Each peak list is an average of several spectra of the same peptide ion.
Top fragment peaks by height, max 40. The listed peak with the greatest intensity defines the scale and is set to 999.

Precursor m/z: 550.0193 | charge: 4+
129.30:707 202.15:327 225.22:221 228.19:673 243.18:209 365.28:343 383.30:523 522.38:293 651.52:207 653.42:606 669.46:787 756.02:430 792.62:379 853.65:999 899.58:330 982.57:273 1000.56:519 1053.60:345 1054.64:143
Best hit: LNSIGEESHLAM(ox)ETSGHGALK
How sure: 60%
Assignments:
669.46 → y7
899.58 → y9
792.62 → y15++
228.19 → b2
129.30 → y1-H2O
756.02 → b14-H2O++
243.18 → y2-NH3 or b5++
651.52 → y7-H2O or y19-H2O+++

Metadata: Species sampled: Zea mays. These are HCD spectra. Low-resolution MS/MS; allow 0.5 m/z on fragment masses.